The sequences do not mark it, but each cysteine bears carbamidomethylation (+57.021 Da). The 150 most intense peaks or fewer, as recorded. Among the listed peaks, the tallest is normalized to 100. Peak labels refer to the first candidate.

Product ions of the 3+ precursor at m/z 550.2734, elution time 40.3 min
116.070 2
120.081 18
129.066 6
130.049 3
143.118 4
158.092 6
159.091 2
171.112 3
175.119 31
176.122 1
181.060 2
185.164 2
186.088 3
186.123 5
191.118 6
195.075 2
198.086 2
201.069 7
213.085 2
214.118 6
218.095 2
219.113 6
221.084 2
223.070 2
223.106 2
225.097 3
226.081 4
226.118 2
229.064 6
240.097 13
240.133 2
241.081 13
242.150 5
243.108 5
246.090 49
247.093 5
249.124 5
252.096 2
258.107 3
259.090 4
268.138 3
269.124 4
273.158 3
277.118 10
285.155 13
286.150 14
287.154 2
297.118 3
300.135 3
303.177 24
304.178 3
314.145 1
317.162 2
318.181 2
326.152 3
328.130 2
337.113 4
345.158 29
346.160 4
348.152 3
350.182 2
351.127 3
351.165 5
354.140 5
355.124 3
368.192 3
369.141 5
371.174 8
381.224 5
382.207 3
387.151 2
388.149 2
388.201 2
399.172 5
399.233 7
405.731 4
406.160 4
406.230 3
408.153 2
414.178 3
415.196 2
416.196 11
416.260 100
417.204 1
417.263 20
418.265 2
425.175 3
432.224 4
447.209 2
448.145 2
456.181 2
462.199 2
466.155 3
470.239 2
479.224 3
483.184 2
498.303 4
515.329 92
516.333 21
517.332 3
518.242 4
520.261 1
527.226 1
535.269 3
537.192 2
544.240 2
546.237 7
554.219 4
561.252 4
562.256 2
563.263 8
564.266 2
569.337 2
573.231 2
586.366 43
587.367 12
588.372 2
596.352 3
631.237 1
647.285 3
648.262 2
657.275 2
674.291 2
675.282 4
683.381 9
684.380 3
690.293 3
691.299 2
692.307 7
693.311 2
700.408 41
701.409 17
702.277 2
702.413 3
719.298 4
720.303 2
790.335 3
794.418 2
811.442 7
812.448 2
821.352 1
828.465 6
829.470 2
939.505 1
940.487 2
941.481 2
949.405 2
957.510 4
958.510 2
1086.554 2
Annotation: y1 +R 175.119, y2 +Q 303.177, y3 +L 416.260, y4 +V 515.329, y5 +A 586.366, y6 +N 700.408, y7 +Q 828.465, y8 +E 957.510, y9 +E 1086.554, b2 +MN 246.090, b3 +V 345.158, b4 +A 416.196, b5 +F 563.263, b6 +E 692.307, b7 +E 821.352, b8 +Q 949.405, y1-17 158.092, y2-17 286.150, y3-17 399.233, y4-17 498.303, y5-17 569.337, y6-17 683.381, y7-17 811.442, y8-18 939.505, y8-17 940.487, y9-17(2+) 535.269, b2-17 229.064, b3-17 328.130, b4-17 399.172, b5-17 546.237, b6-18 674.291, b6-17 675.282, a2 218.095, a3 317.162, a4 388.201, internal-VA-28 143.118, internal-VA 171.112, internal-NA 186.088, internal-NV-28 186.123, internal-AF-28 191.118, internal-NV 214.118, internal-AF 219.113, internal-EQ-18 240.097, internal-EE-18 241.081, internal-LQ 242.150, internal-QN 243.108, internal-FE-28 249.124, internal-EQ 258.107, internal-EE 259.090, internal-FE 277.118, internal-NVA 285.155, internal-QNA 314.145, internal-VAF 318.181, internal-AFE 348.152, internal-EEQ-18 369.141, internal-EEQ 387.151, internal-FEE-18 388.149, internal-FEE 406.160, internal-NVAF 432.224, immonium F 120.081, y1 isotope 176.122, b2 isotope 247.093, y2-17 isotope 287.154, y2 isotope 304.178, b3 isotope 346.160, y3 isotope 417.263, y3 2nd isotope 418.265, y4 isotope 516.333, y4 2nd isotope 517.332, b5 isotope 564.266, y5 isotope 587.367, y5 2nd isotope 588.372, y6-17 isotope 684.380, b6 isotope 693.311, y6 isotope 701.409, y6 2nd isotope 702.413, y7-17 isotope 812.448, y7 isotope 829.470, y8 isotope 958.510
Potential peptides:
1) MNVAFEEQNAVLQR - 0.99
Formula: C70H113N21O23S | Precursor error: -3.3 ppm | Share of listed intensity explained: 80% | Backbone bonds with an ion: 12 of 13 | Protein match: SWI/SNF-related matrix-associated actin-dependent regulator of chromatin subfamily E member 1-related (HMG20B, Q9P0W2) | Location: 209-222 | Species: Homo sapiens | Precursor neutral mass: 1647.798 Da

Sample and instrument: Species of origin: Homo sapiens. enzyme=trypsin. Tandem mass spectra were obtained by HCD.